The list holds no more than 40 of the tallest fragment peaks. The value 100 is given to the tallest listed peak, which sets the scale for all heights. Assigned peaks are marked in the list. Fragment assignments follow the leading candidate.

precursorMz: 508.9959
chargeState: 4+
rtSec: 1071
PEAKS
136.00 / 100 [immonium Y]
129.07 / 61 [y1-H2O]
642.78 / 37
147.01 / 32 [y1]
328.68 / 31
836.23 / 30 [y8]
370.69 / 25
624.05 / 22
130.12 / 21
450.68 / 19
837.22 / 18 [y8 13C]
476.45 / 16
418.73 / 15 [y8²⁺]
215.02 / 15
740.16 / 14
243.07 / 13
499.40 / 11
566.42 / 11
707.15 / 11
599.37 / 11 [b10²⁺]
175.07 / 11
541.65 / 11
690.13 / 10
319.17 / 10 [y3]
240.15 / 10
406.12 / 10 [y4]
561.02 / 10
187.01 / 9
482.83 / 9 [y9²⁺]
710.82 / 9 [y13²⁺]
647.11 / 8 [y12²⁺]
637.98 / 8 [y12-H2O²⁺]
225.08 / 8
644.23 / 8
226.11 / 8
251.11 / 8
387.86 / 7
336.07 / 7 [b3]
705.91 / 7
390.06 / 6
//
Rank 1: YGDYNKEAQKPGYLSGDK
Confidence in the match: secure, 99%
Lower-ranked matches: -
Mods: none
Formula: C90H133N23O31
Calculated mass: 2031.9538 Da
Precursor mass error: +0.3 ppm
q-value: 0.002
Neutral mass: 2031.954 Da
Order not fixed by the main ion series: Y1-D3, Y4-N5, E7-Q9, P11-L14, G16-D17

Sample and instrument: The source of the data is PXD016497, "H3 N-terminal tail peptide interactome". The sample analysed here came from Xenopus laevis. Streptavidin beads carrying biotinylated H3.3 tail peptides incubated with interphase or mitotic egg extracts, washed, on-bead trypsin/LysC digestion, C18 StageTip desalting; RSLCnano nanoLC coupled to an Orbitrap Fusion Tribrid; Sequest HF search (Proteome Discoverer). Conditions of this sample: material: egg extract; extract: biotinylated H3.3 N-terminal tail peptide pull-down, streptavidin beads. Digestion enzyme: trypsin. Fragmented using HCD. Expect fragment mass errors of up to 0.5 m/z.